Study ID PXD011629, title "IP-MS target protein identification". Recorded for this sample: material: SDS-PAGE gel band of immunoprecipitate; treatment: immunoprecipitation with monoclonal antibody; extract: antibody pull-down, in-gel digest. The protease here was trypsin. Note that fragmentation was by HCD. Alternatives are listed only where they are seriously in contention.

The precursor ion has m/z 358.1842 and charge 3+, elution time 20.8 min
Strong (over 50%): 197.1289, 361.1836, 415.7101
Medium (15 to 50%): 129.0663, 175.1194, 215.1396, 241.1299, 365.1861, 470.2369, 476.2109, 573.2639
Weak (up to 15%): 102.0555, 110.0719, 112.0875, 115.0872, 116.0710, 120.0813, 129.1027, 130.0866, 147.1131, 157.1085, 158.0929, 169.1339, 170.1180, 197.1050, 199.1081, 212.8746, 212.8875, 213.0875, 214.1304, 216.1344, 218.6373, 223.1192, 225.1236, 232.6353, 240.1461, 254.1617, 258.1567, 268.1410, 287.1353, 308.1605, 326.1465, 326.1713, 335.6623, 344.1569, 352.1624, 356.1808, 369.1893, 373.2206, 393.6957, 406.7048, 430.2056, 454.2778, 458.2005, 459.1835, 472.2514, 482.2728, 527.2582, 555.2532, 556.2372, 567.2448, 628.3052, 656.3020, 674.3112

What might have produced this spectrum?
#1 EITRPN[Deamidated]GER, probability 0.99

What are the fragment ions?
{"102.0555": "a1", "112.0875": "R-NH3 immonium", "157.1085": "y1-H2O", "158.0929": "y1-NH3", "175.1194": "y1", "213.0875": "PN[Deamidated] internal", "215.1396": "a2", "225.1236": "b2-H2O", "240.1461": "TR-H2O internal", "254.1617": "RP internal", "258.1567": "TR internal", "287.1353": "y5²⁺", "326.1713": "b3-H2O", "344.1569": "y3-NH3", "356.1808": "y6-H2O²⁺", "361.1836": "y3", "365.1861": "y6²⁺", "369.1893": "RPN[Deamidated] internal", "406.7048": "y7-H2O²⁺", "415.7101": "y7²⁺", "458.2005": "y4-H2O", "459.1835": "y4-NH3", "470.2369": "TRPN[Deamidated] internal", "472.2514": "y8²⁺", "476.2109": "y4", "482.2728": "b4-H2O", "555.2532": "y5-H2O", "556.2372": "y5-NH3", "573.2639": "y5"}